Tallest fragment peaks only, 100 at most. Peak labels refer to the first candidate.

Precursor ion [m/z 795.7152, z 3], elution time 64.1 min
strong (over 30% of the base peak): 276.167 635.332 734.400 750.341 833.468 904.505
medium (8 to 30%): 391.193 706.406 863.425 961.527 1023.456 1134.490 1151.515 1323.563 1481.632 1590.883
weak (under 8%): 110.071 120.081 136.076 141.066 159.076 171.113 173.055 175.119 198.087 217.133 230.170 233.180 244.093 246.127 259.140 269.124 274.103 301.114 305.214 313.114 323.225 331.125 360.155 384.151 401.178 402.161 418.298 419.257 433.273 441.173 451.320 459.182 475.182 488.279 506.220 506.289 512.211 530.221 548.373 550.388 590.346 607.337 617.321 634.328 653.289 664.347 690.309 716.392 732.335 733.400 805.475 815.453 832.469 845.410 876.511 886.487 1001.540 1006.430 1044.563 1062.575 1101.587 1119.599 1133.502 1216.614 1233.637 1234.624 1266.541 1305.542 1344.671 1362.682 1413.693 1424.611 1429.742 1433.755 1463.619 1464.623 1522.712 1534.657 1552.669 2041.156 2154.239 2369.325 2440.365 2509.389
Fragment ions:
- y1 +R, 175.119
- y2 +T, 276.167
- y3 +D, 391.193
- y4 +D, 506.220
- y5 +F, 653.289
- y6 +P, 750.341
- y7 +L, 863.425
- y8 +C(+57.02), 1023.456
- y9 +Q, 1151.515
- y10 +D, 1266.541
- y11 +G, 1323.563
- y12 +T, 1424.611
- y13 +G, 1481.632
- y14 +A, 1552.669
- b1 +(+304.21)-N, 419.257
- b2 +S, 506.289
- b3 +E, 635.332
- b4 +V, 734.400
- b5 +V, 833.468
- b6 +A, 904.505
- b7 +G, 961.527
- b8 +T, 1062.575
- b9 +G, 1119.599
- b10 +D, 1234.624
- b11 +Q, 1362.682
- b12 +C(+57.02), 1522.712
- y2-NH3, 259.140
- y6-H2O, 732.335
- y7-H2O, 845.410
- y8-NH3, 1006.430
- y9-H2O, 1133.502
- y9-NH3, 1134.490
- y11-H2O, 1305.542
- y13-H2O, 1463.619
- y14-H2O, 1534.657
- b2-H2O, 488.279
- b3-H2O, 617.321
- b4-H2O, 716.392
- b5-H2O, 815.453
- b6-H2O, 886.487
- b8-H2O, 1044.563
- b9-H2O, 1101.587
- b10-H2O, 1216.614
- b11-H2O, 1344.671
- a3, 607.337
- a4, 706.406
- a5, 805.475
- a6, 876.511
- int(GT-H2O), 141.066
- int(GT), 159.076
- int(VA), 171.113
- int(GD), 173.055
- int(DQ), 244.093
- int(TGD), 274.103
- int(GDQ), 301.114
- int(GTGD), 331.125
- int(PFD), 360.155
- int(TGDQ), 402.161
- int(PFDD), 475.182
- imm F, 120.081
- tag ion, 305.214
- y13-H2O isotope, 1464.623
Ranking: {"(+304.21)-NSEVVAGTGDQC(+57.02)LPFDDTR": "99%"}
Elemental formula: C93[13C]7H158N26[15N]2O37S | Calculated monoisotopic mass: 2384.1239 Da | Error: -0.1 ppm | Backbone bonds with an ion: 18 of 18

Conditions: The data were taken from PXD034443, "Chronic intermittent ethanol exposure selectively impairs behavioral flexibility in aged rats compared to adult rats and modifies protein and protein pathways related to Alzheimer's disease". Source organism: Rattus norvegicus. Enzyme: trypsin. Instrument of acquisition: Q Exactive HF.